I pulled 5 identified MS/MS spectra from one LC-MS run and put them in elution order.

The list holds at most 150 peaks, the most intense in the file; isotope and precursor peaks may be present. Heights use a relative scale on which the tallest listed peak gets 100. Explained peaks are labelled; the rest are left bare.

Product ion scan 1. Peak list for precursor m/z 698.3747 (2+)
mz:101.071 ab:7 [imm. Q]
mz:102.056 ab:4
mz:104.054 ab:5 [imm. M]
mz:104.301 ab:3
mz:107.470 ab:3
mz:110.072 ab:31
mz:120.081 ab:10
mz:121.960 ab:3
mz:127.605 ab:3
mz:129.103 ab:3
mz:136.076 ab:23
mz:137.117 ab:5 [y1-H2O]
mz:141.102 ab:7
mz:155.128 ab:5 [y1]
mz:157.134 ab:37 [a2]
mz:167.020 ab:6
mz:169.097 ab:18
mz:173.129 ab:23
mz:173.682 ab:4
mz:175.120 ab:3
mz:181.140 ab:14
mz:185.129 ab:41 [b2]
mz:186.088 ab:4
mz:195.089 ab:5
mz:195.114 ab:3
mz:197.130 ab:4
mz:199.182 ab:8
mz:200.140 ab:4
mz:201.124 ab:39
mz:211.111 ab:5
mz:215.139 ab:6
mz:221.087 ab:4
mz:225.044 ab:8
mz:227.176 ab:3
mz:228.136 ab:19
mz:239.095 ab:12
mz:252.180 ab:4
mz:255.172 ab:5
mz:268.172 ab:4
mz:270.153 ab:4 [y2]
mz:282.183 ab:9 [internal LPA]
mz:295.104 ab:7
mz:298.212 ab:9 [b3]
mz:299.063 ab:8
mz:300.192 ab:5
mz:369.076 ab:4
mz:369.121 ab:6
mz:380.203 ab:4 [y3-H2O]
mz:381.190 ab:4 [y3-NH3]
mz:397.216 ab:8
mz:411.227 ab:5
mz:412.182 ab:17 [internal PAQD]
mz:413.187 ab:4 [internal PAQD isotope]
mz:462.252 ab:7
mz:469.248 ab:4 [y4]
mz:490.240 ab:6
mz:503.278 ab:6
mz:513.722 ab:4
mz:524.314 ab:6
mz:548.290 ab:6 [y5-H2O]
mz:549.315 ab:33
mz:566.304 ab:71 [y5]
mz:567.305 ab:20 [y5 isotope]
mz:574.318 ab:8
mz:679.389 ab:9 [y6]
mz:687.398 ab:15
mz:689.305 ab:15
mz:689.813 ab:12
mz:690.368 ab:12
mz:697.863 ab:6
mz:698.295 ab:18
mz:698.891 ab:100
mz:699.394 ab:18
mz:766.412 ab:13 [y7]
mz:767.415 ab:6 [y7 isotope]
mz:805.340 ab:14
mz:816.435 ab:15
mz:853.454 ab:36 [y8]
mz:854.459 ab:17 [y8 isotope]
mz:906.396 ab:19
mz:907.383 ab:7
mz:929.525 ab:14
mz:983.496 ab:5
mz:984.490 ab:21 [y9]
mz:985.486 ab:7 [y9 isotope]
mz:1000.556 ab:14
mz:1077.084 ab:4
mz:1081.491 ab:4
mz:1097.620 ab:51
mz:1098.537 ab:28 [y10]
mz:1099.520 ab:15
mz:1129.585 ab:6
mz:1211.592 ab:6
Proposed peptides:
  ALINMSSLPAQDK(+8) (0.99)
PTMs: a heavy SILAC label on K13
Theoretical neutral mass: 1394.7319 Da

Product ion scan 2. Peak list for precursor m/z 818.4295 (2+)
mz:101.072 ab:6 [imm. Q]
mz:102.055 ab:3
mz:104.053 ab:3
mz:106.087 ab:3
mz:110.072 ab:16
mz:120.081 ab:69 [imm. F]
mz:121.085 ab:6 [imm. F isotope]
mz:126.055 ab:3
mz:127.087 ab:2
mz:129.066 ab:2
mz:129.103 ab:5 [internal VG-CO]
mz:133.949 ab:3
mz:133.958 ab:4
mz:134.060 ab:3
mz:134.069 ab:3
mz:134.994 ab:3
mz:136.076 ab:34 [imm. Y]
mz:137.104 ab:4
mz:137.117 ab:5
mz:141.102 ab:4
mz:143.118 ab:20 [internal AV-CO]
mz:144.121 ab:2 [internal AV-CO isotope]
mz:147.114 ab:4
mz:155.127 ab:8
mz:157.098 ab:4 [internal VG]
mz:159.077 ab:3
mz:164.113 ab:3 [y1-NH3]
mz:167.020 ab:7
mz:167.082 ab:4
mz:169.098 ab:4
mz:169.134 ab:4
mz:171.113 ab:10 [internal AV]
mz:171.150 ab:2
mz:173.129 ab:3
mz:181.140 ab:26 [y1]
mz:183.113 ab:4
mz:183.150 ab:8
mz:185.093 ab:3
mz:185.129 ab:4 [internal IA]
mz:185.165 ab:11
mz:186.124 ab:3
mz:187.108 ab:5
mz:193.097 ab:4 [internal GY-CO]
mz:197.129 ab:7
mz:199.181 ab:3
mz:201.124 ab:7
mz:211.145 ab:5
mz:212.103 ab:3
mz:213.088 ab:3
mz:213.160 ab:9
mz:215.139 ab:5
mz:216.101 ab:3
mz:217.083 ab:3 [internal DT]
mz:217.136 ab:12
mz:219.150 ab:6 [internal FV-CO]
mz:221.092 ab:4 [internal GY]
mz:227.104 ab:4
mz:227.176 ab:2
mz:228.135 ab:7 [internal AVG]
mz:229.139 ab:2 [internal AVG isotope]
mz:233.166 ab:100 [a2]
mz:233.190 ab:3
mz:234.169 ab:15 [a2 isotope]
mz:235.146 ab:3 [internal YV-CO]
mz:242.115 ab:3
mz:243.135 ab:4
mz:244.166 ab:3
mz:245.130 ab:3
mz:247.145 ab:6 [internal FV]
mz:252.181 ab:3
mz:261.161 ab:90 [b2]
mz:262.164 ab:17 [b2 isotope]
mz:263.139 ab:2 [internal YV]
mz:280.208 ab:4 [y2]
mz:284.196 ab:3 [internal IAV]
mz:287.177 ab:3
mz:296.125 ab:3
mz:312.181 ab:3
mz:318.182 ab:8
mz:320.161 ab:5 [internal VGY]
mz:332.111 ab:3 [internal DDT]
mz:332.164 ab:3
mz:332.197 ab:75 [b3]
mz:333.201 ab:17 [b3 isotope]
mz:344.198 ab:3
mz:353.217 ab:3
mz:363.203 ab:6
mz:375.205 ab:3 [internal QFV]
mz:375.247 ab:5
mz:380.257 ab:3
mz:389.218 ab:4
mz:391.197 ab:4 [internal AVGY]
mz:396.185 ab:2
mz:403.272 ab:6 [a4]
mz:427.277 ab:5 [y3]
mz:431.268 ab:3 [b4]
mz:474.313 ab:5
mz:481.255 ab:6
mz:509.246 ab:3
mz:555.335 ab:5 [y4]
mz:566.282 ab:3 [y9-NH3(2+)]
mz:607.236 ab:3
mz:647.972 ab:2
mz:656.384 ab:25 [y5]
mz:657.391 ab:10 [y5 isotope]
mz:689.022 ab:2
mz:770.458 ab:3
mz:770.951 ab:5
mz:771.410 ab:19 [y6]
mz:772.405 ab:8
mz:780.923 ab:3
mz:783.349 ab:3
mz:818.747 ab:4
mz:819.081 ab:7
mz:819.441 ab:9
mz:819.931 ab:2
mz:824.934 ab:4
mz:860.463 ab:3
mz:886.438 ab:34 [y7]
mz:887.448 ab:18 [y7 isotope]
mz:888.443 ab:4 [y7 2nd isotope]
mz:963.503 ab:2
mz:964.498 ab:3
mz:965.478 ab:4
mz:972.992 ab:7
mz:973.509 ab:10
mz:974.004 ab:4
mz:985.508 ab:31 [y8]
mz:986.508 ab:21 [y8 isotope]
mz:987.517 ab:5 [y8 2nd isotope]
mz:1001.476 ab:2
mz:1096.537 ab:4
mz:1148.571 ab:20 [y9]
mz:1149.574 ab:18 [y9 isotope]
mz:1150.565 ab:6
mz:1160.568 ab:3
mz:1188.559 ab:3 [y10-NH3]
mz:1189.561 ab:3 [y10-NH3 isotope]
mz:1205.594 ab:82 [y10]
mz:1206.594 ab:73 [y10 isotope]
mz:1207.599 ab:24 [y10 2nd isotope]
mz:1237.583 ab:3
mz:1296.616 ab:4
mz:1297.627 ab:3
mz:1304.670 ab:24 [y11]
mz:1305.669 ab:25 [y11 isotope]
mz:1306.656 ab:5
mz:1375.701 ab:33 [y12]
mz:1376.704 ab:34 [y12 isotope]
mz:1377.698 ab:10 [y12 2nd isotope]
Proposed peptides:
  FIAVGYVDDTQFVR(+6) (0.99)
PTMs: a heavy SILAC label on R14
Theoretical neutral mass: 1634.8400 Da

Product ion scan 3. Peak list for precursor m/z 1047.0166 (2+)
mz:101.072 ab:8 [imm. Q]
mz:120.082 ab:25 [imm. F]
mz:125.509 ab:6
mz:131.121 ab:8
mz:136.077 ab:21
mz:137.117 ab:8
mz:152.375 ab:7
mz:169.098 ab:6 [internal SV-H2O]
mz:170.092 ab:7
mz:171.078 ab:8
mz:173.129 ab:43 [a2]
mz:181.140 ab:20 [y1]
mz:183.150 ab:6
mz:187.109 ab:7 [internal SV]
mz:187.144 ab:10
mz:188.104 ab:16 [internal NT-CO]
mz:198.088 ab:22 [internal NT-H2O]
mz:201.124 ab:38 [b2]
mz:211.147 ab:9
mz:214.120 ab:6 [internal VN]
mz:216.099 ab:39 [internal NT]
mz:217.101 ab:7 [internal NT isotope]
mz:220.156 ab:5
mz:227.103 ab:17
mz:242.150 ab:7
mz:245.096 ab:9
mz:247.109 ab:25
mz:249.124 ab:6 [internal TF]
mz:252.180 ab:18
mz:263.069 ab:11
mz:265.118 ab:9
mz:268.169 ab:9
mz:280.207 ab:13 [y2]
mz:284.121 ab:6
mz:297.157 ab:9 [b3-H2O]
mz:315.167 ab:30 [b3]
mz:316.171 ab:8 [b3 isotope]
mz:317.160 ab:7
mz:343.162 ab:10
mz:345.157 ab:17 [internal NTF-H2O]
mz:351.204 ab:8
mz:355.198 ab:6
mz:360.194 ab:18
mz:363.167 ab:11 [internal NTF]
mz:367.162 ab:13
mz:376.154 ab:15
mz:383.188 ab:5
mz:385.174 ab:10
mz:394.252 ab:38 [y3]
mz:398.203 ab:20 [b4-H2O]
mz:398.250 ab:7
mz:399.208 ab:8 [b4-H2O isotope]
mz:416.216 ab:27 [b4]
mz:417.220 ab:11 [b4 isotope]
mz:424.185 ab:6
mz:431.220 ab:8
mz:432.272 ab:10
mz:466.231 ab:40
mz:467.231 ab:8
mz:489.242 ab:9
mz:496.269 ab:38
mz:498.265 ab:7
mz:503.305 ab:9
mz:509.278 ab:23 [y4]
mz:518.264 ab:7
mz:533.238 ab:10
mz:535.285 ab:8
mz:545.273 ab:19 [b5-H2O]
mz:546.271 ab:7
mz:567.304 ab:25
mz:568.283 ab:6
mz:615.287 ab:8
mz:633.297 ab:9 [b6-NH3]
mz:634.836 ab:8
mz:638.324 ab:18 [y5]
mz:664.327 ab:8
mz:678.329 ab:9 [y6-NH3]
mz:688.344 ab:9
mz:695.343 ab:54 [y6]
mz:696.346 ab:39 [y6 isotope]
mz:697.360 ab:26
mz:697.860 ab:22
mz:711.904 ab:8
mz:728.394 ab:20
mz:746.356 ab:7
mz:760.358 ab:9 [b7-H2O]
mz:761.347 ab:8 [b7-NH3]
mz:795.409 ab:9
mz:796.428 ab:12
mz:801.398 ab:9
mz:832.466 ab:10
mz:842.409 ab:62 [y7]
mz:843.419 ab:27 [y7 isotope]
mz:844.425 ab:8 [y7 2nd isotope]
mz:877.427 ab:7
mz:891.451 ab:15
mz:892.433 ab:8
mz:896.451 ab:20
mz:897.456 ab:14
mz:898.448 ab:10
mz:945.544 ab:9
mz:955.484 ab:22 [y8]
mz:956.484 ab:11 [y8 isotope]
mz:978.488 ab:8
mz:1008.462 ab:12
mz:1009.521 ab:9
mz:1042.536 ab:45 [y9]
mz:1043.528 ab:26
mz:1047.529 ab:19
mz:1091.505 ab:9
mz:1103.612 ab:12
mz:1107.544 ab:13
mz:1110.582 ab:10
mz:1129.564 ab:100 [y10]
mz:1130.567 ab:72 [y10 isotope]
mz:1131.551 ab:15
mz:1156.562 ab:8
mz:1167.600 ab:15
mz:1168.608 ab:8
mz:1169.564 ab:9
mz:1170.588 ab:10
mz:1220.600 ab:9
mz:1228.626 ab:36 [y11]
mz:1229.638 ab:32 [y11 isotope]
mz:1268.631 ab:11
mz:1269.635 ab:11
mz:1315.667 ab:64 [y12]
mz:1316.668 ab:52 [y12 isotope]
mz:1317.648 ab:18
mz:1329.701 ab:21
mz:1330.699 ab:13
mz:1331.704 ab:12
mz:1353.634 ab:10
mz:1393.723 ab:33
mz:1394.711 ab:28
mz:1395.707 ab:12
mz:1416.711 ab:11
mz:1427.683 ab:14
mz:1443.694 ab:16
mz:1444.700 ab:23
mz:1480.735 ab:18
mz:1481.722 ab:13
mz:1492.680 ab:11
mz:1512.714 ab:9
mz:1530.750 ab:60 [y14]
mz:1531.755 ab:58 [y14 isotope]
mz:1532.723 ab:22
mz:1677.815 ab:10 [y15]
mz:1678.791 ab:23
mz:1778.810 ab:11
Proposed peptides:
  TVNTFSQSVSSLFGEDNVR(+6) (0.99)
PTMs: a heavy SILAC label on R19
Theoretical neutral mass: 2092.0168 Da

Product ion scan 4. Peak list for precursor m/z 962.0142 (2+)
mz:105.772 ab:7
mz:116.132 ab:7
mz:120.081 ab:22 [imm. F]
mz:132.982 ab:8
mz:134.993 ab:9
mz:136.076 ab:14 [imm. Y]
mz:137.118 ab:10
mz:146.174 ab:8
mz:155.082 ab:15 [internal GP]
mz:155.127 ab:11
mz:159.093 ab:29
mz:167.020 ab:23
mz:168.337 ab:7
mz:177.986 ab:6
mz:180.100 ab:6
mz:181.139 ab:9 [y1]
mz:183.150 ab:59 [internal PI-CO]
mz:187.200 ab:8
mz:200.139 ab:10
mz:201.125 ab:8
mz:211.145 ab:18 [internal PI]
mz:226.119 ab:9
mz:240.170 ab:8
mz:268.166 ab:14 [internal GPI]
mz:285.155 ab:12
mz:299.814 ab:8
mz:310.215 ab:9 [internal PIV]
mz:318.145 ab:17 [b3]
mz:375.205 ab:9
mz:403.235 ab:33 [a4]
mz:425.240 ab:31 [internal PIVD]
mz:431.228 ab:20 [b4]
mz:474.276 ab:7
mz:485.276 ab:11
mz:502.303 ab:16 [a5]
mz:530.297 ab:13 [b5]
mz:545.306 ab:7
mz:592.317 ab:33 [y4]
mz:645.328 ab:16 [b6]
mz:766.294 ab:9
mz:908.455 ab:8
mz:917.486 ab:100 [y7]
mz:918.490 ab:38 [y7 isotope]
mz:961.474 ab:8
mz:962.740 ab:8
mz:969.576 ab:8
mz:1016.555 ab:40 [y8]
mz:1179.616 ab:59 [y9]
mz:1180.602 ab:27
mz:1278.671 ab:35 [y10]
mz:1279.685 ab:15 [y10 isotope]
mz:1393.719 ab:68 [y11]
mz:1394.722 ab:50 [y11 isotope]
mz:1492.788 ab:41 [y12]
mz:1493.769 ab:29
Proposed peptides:
  YGPIVDVYVPLDFYTR(+6) (0.90)
PTMs: a heavy SILAC label on R16
Theoretical neutral mass: 1921.9921 Da

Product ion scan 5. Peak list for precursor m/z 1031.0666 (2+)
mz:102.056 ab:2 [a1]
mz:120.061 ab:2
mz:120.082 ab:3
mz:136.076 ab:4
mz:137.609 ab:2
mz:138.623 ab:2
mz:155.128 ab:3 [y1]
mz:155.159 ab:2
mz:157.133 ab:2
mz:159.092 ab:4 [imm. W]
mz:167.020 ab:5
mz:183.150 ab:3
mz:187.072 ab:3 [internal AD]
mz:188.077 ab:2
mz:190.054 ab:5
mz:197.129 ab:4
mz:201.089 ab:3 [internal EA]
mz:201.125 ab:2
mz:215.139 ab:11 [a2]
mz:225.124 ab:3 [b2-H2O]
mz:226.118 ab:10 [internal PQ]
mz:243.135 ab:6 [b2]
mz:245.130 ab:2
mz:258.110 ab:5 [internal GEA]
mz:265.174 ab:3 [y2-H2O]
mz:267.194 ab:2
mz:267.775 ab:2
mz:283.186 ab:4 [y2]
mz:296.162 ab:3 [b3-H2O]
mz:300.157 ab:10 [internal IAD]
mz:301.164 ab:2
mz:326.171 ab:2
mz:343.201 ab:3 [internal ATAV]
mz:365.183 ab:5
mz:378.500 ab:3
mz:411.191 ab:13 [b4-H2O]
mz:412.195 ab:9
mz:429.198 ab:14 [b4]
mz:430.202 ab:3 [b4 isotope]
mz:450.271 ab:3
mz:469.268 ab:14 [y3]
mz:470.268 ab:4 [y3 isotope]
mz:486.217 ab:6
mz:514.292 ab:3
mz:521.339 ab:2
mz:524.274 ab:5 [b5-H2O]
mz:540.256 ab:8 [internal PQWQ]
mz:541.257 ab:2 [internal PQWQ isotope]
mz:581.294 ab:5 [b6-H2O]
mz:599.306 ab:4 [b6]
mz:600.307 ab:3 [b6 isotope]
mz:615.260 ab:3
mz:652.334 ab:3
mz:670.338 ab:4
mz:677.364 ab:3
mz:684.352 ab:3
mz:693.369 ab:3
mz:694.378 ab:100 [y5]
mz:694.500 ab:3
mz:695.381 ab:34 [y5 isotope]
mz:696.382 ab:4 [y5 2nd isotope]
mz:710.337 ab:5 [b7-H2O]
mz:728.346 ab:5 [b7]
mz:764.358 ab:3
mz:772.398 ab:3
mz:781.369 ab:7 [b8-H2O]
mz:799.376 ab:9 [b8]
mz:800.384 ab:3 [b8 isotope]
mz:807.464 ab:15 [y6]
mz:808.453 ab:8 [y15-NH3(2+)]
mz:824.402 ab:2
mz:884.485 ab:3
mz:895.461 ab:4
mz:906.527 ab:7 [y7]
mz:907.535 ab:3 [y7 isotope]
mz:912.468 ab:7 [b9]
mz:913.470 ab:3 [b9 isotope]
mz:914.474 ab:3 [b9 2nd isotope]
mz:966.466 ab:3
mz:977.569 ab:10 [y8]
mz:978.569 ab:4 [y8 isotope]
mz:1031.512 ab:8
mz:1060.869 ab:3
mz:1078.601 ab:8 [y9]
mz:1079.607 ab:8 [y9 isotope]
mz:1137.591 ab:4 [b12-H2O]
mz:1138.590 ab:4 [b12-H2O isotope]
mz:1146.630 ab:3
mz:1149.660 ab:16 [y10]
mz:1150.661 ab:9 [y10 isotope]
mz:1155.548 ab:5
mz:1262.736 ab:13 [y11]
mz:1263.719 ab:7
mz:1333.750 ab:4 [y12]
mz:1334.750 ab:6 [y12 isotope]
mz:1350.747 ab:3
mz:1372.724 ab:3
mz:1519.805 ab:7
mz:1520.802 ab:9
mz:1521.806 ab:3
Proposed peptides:
  EIADLGEALATAVIPQWQK(+8) (0.99)
PTMs: a heavy SILAC label on K19
Theoretical neutral mass: 2060.1034 Da

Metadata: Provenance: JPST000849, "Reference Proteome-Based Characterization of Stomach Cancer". The material is from Homo sapiens. Sample details: strain: SNU-16; material: cells; health: stomach cancer; fraction: fraction 6. The digesting enzyme was trypsin. Instrument: Q Exactive; fragmentation: HCD.